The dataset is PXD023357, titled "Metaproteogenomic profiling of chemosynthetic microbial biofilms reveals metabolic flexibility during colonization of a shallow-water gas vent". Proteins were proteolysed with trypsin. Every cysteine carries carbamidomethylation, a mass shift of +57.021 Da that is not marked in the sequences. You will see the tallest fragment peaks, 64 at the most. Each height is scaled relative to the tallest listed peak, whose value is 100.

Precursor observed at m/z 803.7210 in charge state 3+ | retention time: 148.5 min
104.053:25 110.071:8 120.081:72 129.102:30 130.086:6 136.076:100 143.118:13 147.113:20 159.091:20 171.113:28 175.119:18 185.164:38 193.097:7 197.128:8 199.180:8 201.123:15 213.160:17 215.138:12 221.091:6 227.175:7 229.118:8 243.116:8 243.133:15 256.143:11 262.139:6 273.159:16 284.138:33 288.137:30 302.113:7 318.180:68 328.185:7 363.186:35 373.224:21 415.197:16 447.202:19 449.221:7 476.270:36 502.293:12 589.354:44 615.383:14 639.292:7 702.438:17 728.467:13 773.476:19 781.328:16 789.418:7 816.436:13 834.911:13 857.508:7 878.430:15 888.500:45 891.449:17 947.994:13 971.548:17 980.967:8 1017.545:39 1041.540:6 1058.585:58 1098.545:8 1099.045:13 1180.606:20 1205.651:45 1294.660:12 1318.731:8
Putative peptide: VAFMPWYGYNYEDAIIISEK
Certainty: 0.99
Other candidates: nothing close
Precursor mass error: +0.5 ppm
Matched intensity: 60%
Observed mass: 2408.141 Da
Order not shown by the fragments: V1-A2, P5-Y9, S18-E19
Peak identities: immonium Y = 136.076; immonium F = 120.081; b3 = 318.180; y8 = 888.500; y5 = 589.354; y9 = 1017.545; y4 = 476.270; y3 = 363.186; PW internal = 284.138; y1-H2O = 129.102; b2 = 171.113; immonium M = 104.053; y1 = 147.113; immonium W = 159.091; y10 = 1180.606; PWY internal = 447.202; y7 = 773.476; y6 = 702.438; PWYGYN internal = 781.328; IS internal = 201.123; a2 = 143.118; y11 = 1294.660; PW-CO internal = 256.143; y16²⁺ = 980.967; II-CO internal = 199.180; b4 = 449.221; II internal = 227.175; YG-CO internal = 193.097; y1-NH3 = 130.086; YG internal = 221.091